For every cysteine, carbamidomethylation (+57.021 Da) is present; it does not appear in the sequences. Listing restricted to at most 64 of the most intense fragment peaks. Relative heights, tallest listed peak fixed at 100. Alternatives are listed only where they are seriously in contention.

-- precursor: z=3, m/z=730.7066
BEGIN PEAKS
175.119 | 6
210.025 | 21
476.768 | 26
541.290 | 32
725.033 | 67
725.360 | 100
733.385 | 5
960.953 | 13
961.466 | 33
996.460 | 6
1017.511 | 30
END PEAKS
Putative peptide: RLPLGGSRDEIAAEGVACYR (confidence 45%); RLPIGGSRDEIAAEGVACYR (confidence 45%)
Leucine and isoleucine cannot be told apart here.
Precursor neutral mass: 2189.098 Da
Assigned peaks, taking the likeliest candidate:
175.119 y1
476.768 b9 2+
541.290 b10 2+
725.033 precursor-NH3 3+
733.385 b14 2+
960.953 y18 2+
996.460 y9
1017.511 y19 2+

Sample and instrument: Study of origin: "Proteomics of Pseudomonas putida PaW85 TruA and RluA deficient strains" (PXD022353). Taxonomy: Pseudomonas putida KT2440. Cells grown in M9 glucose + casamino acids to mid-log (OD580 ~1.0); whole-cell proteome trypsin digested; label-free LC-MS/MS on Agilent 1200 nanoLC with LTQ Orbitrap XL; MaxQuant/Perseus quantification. Sample details: strain: PaW85 (KT2440 isogenic); material: whole cells; genotype: wild type; medium: M9 glucose + casamino acids; time: mid-log phase. Proteins were subjected to digestion with trypsin. MS/MS acquired on LTQ Orbitrap XL.